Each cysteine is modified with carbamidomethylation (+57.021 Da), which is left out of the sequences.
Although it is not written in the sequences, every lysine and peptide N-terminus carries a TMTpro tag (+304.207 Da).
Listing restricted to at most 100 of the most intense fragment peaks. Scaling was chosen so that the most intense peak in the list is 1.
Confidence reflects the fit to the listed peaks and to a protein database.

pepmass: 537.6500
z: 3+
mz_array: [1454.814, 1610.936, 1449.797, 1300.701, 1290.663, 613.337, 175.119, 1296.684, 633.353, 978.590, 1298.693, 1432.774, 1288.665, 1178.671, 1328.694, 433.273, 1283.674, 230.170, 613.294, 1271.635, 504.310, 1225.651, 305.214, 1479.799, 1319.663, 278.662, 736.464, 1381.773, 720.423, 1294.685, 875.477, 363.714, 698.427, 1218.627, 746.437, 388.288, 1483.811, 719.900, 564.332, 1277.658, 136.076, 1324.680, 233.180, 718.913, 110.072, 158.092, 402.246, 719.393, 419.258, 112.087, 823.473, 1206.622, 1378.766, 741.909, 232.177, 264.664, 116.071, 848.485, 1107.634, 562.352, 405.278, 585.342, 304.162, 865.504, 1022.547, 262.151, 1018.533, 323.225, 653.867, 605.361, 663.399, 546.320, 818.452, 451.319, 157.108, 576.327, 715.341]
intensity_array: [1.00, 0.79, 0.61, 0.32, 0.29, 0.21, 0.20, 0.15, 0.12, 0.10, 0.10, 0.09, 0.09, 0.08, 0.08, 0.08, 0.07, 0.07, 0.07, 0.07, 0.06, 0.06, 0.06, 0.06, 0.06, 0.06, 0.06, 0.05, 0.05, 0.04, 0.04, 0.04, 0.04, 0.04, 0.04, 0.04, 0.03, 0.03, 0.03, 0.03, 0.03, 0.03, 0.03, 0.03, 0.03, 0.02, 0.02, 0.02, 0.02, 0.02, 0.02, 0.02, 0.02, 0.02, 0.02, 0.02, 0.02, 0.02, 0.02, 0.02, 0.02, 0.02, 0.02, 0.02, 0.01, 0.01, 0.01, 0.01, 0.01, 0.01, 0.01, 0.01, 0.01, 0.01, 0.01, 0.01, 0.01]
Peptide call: QAELEKER
Reliability: 0.90
Precursor mass error: -0.2 ppm | Explained intensity: 29% | Backbone bonds with an ion: 7 of 7 | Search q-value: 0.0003 | Source protein: Plectin isoform X1 (LOC103048428, A0A9F3QTW4) | Taxon: Python bivittatus | Precursor neutral mass: 1609.928 Da | Order not shown by the fragments: none
Assignments: 112.087 R-17 immonium, 157.108 y1-18, 158.092 y1-17, 175.119 y1, 304.162 y2, 305.214 intact tag, 405.278 a1, 433.273 b1, 504.310 b2, 605.361 a3, 633.353 b3, 718.913 b7(2+), 736.464 y3, 746.437 b4, 848.485 y4-17, 865.504 y4, 875.477 b5, 978.590 y5, 1107.634 y6, 1178.671 y7, 1610.936 p

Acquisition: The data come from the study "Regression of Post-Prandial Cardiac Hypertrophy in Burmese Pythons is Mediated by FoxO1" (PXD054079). Material from Python bivittatus was analysed. The study asks how post-prandial cardiac hypertrophy in Burmese pythons regresses during fasting after a meal. Python ventricular tissue from several feeding timepoints (2 pythons per timepoint, 2 preparations per ventricle) was profiled by TMT-based proteomics alongside transcriptomics, and FoxO1 function was tested in cultured cardiomyocytes treated with post-fed python plasma. Conditions of this sample: material: heart ventricle tissue; mixed: pooled feeding timepoints (TMT multiplex). Digestion protease: trypsin. For these measurements the instrument was Q Exactive HF-X. Fragment peaks have been charge-reduced to 1+ wherever their charge could be determined.